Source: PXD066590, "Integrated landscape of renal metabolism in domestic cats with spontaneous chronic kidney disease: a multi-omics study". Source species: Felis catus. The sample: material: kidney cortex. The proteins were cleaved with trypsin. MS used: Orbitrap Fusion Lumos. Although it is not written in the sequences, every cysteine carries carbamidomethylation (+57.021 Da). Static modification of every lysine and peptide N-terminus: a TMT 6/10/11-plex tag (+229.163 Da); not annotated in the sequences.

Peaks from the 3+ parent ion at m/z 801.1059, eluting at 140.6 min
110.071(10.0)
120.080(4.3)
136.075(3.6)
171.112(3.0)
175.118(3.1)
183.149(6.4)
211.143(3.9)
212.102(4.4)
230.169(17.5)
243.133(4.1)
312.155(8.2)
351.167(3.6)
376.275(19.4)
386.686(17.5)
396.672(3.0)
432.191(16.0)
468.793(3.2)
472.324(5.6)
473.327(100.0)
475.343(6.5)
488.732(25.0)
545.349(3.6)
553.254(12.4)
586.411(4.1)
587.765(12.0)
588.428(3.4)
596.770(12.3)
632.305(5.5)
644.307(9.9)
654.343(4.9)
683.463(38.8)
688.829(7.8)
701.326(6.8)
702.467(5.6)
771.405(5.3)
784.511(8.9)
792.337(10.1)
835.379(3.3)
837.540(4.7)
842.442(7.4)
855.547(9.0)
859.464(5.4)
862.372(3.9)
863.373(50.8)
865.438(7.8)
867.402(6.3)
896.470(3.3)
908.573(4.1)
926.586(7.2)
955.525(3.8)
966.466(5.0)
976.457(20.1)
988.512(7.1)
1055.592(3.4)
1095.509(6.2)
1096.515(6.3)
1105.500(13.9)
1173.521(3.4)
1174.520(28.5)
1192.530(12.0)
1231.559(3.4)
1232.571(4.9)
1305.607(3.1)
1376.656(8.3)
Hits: {"GTDECAIESIAVAATPIPK": "secure"}
Intensity explained: 58%
From protein: Dipeptidyl peptidase 1 (CTSC, A0ABI7Y3X7)
Residues: 444-462
Protein's organism: Felis catus
Assigned peaks: 473.327 = y2+; 863.373 = b6+; 683.463 = y4+; 1174.520 = b9-H2O+; 976.457 = b7+; 376.275 = y1+; 230.169 = tag ion; 1105.500 = b8+; 1192.530 = b9+; 792.337 = b5+; 855.547 = y6+; 784.511 = y5+; 1376.656 = b11+; 926.586 = y7+; 183.149 = int PI-CO; 632.305 = b4+; 837.540 = y6-H2O+; 243.133 = int IE; 908.573 = y7-H2O+; 586.411 = y3+; 211.143 = int PI; 835.379 = a6+; 1305.607 = b10+; 171.112 = int AV